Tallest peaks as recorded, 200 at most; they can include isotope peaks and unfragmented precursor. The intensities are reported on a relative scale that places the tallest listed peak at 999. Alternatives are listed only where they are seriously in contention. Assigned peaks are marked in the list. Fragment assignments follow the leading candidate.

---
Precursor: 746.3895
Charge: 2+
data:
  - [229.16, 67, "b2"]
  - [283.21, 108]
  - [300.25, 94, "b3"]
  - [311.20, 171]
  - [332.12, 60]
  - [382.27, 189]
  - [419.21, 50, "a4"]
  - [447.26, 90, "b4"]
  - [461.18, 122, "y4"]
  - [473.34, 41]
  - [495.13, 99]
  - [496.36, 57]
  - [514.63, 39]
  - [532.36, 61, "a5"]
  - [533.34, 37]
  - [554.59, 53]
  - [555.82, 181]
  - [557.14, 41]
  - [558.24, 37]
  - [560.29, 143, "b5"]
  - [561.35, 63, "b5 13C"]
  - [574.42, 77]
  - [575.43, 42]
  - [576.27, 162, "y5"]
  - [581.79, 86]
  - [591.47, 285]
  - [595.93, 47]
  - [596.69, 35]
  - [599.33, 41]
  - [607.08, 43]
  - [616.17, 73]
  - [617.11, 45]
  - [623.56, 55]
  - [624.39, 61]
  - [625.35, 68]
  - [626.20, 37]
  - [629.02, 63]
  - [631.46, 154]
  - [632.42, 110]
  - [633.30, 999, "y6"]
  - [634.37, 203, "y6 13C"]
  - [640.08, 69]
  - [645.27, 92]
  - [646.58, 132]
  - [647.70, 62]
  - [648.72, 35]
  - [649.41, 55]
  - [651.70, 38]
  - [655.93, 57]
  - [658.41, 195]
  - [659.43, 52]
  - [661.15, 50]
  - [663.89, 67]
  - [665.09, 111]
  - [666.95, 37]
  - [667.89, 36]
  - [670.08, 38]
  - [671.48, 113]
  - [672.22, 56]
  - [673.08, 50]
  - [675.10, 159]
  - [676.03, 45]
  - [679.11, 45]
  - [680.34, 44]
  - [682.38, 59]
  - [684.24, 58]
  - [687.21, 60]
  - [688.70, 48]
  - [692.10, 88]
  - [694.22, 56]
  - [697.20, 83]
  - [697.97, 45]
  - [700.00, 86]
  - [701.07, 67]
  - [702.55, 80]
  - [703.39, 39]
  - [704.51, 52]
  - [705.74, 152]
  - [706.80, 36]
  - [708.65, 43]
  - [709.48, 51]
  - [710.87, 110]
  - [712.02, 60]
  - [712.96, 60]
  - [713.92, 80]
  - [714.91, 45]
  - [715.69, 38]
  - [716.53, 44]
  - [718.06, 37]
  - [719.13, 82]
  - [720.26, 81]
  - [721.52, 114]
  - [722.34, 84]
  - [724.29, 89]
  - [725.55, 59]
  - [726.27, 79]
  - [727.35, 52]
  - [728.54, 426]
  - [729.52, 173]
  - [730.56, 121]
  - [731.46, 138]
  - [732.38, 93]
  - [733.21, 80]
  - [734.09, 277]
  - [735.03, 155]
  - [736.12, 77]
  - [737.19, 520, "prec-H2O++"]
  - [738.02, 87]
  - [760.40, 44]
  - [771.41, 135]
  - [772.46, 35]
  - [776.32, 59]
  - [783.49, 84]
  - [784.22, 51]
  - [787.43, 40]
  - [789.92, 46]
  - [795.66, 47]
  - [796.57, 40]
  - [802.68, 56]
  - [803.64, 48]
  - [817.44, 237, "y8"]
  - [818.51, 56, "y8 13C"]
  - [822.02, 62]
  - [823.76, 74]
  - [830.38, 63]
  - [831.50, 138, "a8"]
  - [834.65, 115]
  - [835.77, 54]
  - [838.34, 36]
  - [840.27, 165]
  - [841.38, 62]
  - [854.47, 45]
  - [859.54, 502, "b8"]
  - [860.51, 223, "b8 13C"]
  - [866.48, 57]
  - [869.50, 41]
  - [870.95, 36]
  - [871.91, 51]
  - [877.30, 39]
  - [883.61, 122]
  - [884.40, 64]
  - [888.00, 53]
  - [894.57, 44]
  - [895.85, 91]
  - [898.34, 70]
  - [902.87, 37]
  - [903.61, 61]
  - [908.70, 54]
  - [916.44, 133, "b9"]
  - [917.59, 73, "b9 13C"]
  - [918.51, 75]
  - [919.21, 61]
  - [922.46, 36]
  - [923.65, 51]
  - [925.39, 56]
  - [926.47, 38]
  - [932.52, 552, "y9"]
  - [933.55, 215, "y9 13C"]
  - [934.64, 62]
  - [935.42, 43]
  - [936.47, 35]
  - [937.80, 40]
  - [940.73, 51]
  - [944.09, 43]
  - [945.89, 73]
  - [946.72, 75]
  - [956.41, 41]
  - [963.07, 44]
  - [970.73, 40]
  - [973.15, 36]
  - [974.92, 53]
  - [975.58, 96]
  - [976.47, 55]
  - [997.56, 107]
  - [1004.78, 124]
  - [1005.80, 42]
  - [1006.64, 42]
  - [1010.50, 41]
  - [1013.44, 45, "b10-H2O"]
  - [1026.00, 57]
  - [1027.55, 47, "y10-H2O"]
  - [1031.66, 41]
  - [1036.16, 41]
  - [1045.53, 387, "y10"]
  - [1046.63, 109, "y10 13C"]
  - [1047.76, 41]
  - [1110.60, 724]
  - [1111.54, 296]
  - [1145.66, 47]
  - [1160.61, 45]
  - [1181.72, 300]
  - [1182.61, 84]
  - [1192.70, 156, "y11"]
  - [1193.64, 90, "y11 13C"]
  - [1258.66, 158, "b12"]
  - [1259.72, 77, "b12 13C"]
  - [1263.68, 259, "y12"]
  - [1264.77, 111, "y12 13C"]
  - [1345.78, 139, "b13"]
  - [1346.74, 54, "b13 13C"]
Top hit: VEAFLDALGDNLSK (confidence 99%)
Formula: C66H106N16O23 | Calculated mass: 1490.7617 Da | Bond coverage: 10 of 13 | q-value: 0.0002 | From protein: Insulin-degrading enzyme-like 1, peroxisomal (KP509_17G012900, A0A8T2SWY5) | Protein positions: 821-834 | Organism: Ceratopteris richardii | Precursor neutral mass: 1490.764 Da | Order not shown by the fragments: V1-E2, A7-L8, N11-L12

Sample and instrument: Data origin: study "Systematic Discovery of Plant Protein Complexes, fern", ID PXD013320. Organism: Ceratopteris richardii. Conditions of this sample: run type: fraction series; material: frond extract; extract: native extract, size exclusion chromatography. The proteins had been digested by trypsin. What were the spectra measured on? Orbitrap Fusion. The fragment scans are low resolution (about ±0.5 m/z).